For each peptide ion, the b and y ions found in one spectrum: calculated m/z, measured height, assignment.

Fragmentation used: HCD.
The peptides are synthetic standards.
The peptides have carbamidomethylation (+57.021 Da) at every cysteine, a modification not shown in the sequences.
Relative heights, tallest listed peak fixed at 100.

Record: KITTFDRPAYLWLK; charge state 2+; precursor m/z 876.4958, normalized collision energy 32
-----
• [147.1128, 57] = y1
• [242.1863, 32] = b2
• [260.1969, 81] = y2
• [446.2762, 40] = y3
• [559.3602, 19] = y4
• [597.3193, 42] = b10²⁺
• [653.8613, 77] = b11²⁺
• [746.9010, 75] = b12²⁺
• [755.9062, 30] = y12²⁺
• [803.4431, 47] = b13²⁺
• [812.4483, 25] = y13²⁺
• [890.5134, 19] = y7
• [1030.5680, 23] = b9
• [1046.6145, 23] = y8
• [1161.6415, 17] = y9
• [1193.6313, 17] = b10
• [1306.7155, 100] = b11
• [1492.7947, 66] = b12
• [1510.8053, 81] = y12
• [1605.8788, 32] = b13
• [1623.8893, 26] = y13
-----

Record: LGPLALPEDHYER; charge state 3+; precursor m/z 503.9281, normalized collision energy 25
-----
• [171.1128, 12] = b2
• [268.1656, 15] = b3
• [302.6455, 4] = y4²⁺
• [360.1590, 8] = y5²⁺
• [452.2867, 15] = b5
• [473.2067, 100] = y7²⁺
• [529.7487, 54] = y8²⁺
• [565.2673, 85] = y9²⁺
• [604.2838, 4] = y4
• [621.8093, 46] = y10²⁺
• [670.3357, 35] = y11²⁺
• [698.8464, 58] = y12²⁺
• [945.4061, 50] = y7
• [1058.4901, 4] = y8
-----

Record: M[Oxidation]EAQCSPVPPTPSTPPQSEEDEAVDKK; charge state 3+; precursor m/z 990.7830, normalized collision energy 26
-----
• [275.2078, 8] = y2
• [277.0853, 9] = b2
• [348.1224, 10] = b3
• [390.2347, 3] = y3
• [476.1810, 8] = b4
• [636.2116, 7] = b5
• [687.8228, 2] = y12²⁺
• [689.3828, 3] = y6
• [723.2437, 7] = b6
• [736.3492, 58] = y13²⁺
• [786.8730, 5] = y14²⁺
• [820.2964, 2] = b7
• [878.9154, 23] = y16²⁺
• [919.3648, 31] = b8
• [933.4524, 2] = y8
• [977.9656, 2] = y18²⁺
• [1026.4921, 100] = y19²⁺
• [1124.5526, 10] = y21²⁺
• [1149.5270, 2] = y10
• [1168.0686, 7] = y22²⁺
• [1214.5181, 8] = b11
• [1248.0840, 4] = y23²⁺
• [1312.1133, 2] = y24²⁺
• [1347.6318, 2] = y25²⁺
• [1374.6383, 4] = y12
• [1471.6910, 10] = y13
• [1499.6505, 5] = b14
• [1756.8236, 2] = y16
-----

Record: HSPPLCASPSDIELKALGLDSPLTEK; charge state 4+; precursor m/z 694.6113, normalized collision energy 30
-----
• [147.1128, 10] = y1
• [210.1055, 9] = b4²⁺
• [225.0982, 15] = b2
• [266.6476, 8] = b5²⁺
• [276.1554, 7] = y2
• [294.1736, 7] = y5²⁺
• [322.1510, 3] = b3
• [346.6629, 35] = b6²⁺
• [377.2031, 15] = y3
• [382.1814, 16] = b7²⁺
• [419.2037, 10] = b4
• [425.6974, 12] = b8²⁺
• [532.2878, 66] = b5
• [587.3399, 20] = y5
• [636.3639, 3] = y12²⁺
• [642.6859, 44] = y18³⁺
• [671.6965, 3] = y19³⁺
• [674.3719, 28] = y6
• [692.3185, 27] = b6
• [692.9059, 8] = y13²⁺
• [695.3755, 55] = y20³⁺
• [757.4272, 11] = y14²⁺
• [763.3556, 27] = b7
• [789.3989, 27] = y7
• [813.9693, 15] = y15²⁺
• [850.3876, 28] = b8
• [852.4247, 9] = b16²⁺
• [871.4827, 15] = y16²⁺
• [902.4829, 9] = y8
• [914.9988, 25] = y17²⁺
• [937.4775, 3] = b18²⁺
• [959.5044, 49] = y9
• [963.5251, 100] = y18²⁺
• [1007.0411, 20] = y19²⁺
• [1042.5597, 14] = y20²⁺
• [1072.5885, 24] = y10
• [1122.5751, 6] = y21²⁺
• [1143.6256, 33] = y11
• [1271.7206, 9] = y12
• [1384.8046, 2] = y13
• [1513.8472, 2] = y14
-----

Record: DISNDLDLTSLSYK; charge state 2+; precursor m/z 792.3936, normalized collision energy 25
-----
• [147.1128, 7] = y1
• [229.1183, 48] = b2
• [310.1761, 11] = y2
• [316.1503, 18] = b3
• [397.2082, 36] = y3
• [430.1932, 10] = b4
• [510.2922, 11] = y4
• [545.2202, 31] = b5
• [597.3243, 36] = y5
• [634.8221, 3] = y11²⁺
• [658.3043, 16] = b6
• [678.3381, 31] = y12²⁺
• [698.3719, 50] = y6
• [734.8801, 2] = y13²⁺
• [773.3312, 8] = b7
• [811.4560, 40] = y7
• [886.4153, 7] = b8
• [926.4829, 100] = y8
• [987.4630, 5] = b9
• [1039.5670, 47] = y9
• [1074.4950, 2] = b10
• [1154.5940, 38] = y10
• [1268.6368, 29] = y11
• [1355.6689, 65] = y12
-----

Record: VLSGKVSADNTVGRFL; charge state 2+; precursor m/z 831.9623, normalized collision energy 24
-----
• [213.1598, 14] = b2
• [485.3082, 29] = b5
• [492.2929, 29] = y4
• [584.3766, 57] = b6
• [682.3701, 29] = y13²⁺
• [692.8808, 29] = b14²⁺
• [725.8860, 100] = y14²⁺
• [766.4150, 43] = b15²⁺
• [782.4281, 29] = y15²⁺
• [806.4519, 43] = y7
• [857.4727, 29] = b9
• [921.4789, 14] = y8
• [992.5160, 14] = y9
• [1079.5480, 86] = y10
• [1178.6165, 57] = y11
• [1450.7649, 14] = y14
-----

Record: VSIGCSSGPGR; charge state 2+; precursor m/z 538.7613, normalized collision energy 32
-----
• [175.1190, 2] = y1
• [187.1077, 15] = b2
• [329.1932, 4] = y3
• [357.2133, 2] = b4
• [360.6583, 8] = y7²⁺
• [386.2146, 9] = y4
• [389.1690, 1] = y8²⁺
• [445.7111, 9] = y9²⁺
• [473.2467, 13] = y5
• [560.2787, 28] = y6
• [720.3093, 23] = y7
• [777.3308, 100] = y8
• [890.4149, 25] = y9
• [977.4469, 19] = y10
-----

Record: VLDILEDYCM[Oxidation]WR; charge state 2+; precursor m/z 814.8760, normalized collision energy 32
-----
• [175.1190, 14] = y1
• [213.1598, 32] = b2
• [328.1867, 100] = b3
• [361.1983, 6] = y2
• [441.2708, 17] = b4
• [508.2337, 4] = y3
• [554.3548, 2] = b5
• [594.7443, 2] = y8²⁺
• [668.2643, 8] = y4
• [831.3276, 19] = y5
• [946.3546, 25] = y6
• [1075.3972, 39] = y7
• [1188.4812, 28] = y8
• [1301.5653, 6] = y9
• [1416.5923, 12] = y10
-----

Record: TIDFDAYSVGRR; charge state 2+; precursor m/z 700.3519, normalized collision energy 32
-----
• [175.1190, 20] = y1
• [215.1390, 17] = b2
• [330.1660, 20] = b3
• [369.2063, 2] = y6²⁺
• [388.2415, 4] = y3
• [404.7249, 100] = y7²⁺
• [462.2383, 6] = y8²⁺
• [487.3099, 2] = y4
• [535.7725, 90] = y9²⁺
• [574.3420, 6] = y5
• [592.2613, 3] = b5
• [593.2860, 19] = y10²⁺
• [649.8280, 6] = y11²⁺
• [663.2985, 2] = b6
• [737.4053, 5] = y6
• [808.4424, 10] = y7
• [923.4694, 6] = y8
• [1012.4622, 2] = b9
• [1070.5377, 4] = y9
• [1185.5647, 8] = y10
• [1225.5848, 6] = b11
-----